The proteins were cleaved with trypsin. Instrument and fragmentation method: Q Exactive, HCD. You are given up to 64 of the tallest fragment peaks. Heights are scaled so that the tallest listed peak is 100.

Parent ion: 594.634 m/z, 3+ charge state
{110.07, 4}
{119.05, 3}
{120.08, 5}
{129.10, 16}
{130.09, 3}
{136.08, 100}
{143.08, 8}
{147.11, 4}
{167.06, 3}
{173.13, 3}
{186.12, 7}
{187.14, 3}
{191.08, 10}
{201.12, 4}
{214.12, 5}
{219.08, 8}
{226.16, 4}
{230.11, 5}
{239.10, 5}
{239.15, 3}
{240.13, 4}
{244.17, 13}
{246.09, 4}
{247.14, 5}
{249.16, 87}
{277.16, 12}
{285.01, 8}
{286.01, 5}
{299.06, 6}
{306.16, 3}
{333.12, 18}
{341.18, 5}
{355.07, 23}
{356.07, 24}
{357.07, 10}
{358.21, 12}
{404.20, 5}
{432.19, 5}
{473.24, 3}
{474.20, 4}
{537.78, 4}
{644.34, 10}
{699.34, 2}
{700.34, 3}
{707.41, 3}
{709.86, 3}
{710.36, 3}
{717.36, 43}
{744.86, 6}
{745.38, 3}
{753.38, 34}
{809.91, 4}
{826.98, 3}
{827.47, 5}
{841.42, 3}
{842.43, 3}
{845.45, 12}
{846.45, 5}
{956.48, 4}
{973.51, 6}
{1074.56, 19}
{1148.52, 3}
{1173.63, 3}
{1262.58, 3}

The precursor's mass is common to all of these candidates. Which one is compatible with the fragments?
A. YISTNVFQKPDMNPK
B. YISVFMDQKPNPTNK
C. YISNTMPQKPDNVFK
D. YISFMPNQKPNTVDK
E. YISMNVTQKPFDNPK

It is E, YISMNVTQKPFDNPK. Ion types: b and y; matched: 7 for A, 5 for B, 6 for C, 5 for D and 15 for E.

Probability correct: 99%
Peaks accounted for:
mz,ion
120.08,immonium F
129.10,y1-H2O
130.09,y1-NH3
136.08,immonium Y
147.11,y1
173.13,internal IS-CO
186.12,internal NV-CO
191.08,internal SM-CO
201.12,internal IS
214.12,internal NV
219.08,internal SM
226.16,y2-H2O
230.11,internal TQ
244.17,y2
246.09,internal MN
249.16,a2
277.16,b2
333.12,internal SMN
341.18,y3-NH3
358.21,y3
432.19,internal SMNV
473.24,y4
474.20,internal PFDN
537.78,y9++
644.34,y11++
699.34,y6-H2O
700.34,y6-NH3
709.86,y12++
710.36,y12++ 13C
717.36,y6
744.86,y13-NH3++
753.38,y13++
809.91,y14++
845.45,y7
956.48,y8-NH3
973.51,y8
1074.56,y9
1173.63,y10